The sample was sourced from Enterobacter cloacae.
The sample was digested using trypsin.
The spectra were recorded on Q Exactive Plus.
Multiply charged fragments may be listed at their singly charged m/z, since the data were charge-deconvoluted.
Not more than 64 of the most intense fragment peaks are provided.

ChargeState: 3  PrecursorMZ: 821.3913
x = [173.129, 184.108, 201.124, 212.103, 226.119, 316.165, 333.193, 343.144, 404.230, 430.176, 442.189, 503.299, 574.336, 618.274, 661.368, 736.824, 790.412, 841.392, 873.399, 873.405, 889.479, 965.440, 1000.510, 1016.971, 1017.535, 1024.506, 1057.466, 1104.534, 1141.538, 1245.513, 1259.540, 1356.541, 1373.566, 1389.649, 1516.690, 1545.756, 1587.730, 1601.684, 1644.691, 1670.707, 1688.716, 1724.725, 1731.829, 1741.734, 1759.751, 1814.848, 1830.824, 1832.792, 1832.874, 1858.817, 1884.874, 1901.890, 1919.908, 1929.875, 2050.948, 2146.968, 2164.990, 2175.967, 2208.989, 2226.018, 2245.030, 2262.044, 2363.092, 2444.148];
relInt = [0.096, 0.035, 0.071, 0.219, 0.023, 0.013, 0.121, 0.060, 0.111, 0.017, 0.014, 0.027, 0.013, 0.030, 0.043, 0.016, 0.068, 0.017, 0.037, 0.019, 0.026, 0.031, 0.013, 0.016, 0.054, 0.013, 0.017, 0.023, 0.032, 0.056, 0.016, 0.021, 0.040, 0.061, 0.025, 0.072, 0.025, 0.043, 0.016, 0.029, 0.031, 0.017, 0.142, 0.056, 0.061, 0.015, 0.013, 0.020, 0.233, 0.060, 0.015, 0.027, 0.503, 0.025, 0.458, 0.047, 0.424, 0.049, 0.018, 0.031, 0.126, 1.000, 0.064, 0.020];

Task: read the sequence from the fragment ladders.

Precursor: m/z 821.3913; charge: 3+; neutral mass: 2461.152 Da.

y series, read from the C-terminus, beginning at water plus a proton (19.018):
y2 333.193: +314.175 = a gap that may be K + W (this step gives no order)
y3 404.230: +71.037 = A
y4 503.299: +99.069 = V
y5 574.336: +71.037 = A
y6 661.368: +87.032 = S
y7 790.412: +129.044 = E
y8 889.479: +99.067 = V
y9 1017.535: +128.056 = Q
y(n) 1389.649: +372.114 = an open gap
y(n) 1545.756: +156.107 = R
y(n) 1731.829: +186.073 = W
y(n) 1832.874: +101.045 = T
y(n) 1919.908: +87.034 = S
y(n) 2050.948: +131.040 = M
y(n) 2164.990: +114.042 = N
y(n) 2262.044: +97.054 = P
y(n) 2363.092: +101.048 = T
Mass difference, last y ion to MH+: 99.07 = V

These singly charged ions give only part of the sequence: VTPNMSTWR{372.114}QVESAVA{314.175}.

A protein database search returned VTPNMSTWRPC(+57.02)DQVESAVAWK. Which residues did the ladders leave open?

The gap of 372.114 is PC(+57.02)D, calculated 372.110.
The gap of 314.175 is WK, calculated 314.174.
Whole peptide: calculated 2461.152 Da, measured 2461.152.

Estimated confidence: 99%
Interpreted peaks: 333.193 is y2, 404.230 is y3, 503.299 is y4, 574.336 is y5, 661.368 is y6, 790.412 is y7, 889.479 is y8, 1017.535 is y9, 1389.649 is y12, 1545.756 is y13, 1731.829 is y14, 1832.874 is y15, 1919.908 is y16, 2050.948 is y17, 2164.990 is y18, 2262.044 is y19, 2363.092 is y20, 201.124 is b2, 316.165 is y2-NH3, 1000.510 is y9-NH3, 1901.890 is y16-H2O, 1016.971 is y17-H2O++, 2146.968 is y18-H2O, 2245.030 is y19-NH3, 173.129 is a2, 184.108 is internal-PN-CO, 212.103 is internal-PN, 343.144 is internal-PNM, 430.176 is internal-PNMS